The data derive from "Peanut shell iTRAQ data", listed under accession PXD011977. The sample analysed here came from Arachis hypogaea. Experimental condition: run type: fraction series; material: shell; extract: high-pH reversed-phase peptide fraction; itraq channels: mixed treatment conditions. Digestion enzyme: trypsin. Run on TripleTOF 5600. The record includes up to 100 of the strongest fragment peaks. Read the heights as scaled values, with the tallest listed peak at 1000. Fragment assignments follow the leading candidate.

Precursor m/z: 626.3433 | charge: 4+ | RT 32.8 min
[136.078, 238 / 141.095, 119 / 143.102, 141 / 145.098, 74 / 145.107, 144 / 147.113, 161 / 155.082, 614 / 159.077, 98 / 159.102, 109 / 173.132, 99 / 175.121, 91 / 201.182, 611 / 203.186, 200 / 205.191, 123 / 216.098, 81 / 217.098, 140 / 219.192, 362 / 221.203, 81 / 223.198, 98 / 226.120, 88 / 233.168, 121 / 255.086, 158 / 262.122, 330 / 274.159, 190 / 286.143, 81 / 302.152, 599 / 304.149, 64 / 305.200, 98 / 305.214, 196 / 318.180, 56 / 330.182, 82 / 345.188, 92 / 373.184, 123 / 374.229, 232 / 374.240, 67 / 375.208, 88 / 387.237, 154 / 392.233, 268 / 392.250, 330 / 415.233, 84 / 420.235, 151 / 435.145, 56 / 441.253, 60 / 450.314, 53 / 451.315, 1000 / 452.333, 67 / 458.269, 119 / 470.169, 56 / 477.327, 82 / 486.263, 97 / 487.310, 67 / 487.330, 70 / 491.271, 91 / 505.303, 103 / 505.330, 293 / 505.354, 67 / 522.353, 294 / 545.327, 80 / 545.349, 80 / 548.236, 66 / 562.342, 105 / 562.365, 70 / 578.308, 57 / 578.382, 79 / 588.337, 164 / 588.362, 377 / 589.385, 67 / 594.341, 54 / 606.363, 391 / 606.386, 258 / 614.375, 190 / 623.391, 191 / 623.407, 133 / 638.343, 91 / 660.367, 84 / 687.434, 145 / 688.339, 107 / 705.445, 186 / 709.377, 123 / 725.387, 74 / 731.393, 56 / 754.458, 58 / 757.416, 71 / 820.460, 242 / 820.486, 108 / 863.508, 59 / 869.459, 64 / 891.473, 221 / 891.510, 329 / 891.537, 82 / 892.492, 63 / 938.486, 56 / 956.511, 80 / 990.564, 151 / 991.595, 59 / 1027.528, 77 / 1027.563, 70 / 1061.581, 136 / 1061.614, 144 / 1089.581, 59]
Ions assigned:
- APG internal, 226.120
- PGF internal, 302.152
- whole tag, 305.214
- GFI internal, 318.180
- b1, 392.250
- PGFI internal, 415.233
- y1, 451.315
- a2, 477.327
- b2-18, 487.310
- b2, 505.330
- y2, 522.353
- a3, 578.382
- b3-18, 588.362
- b3, 606.386
- y3, 623.407
- b4-18, 687.434
- b4, 705.445
- y4, 754.458
- b5, 820.460
- y5, 869.459
- b6, 891.510
- y6-18, 938.486
- y6, 956.511
- b7, 990.564
- y7, 1027.528
- b8, 1061.614
Rank 1: [+304.2054]-SLTVN[+0.9840]AVAPGFIASDMTAK[+304.2054] [0.65]; else [+304.2054]-SITVN[+0.9840]AVAPGFIASDMTAK[+304.2054] [0.35]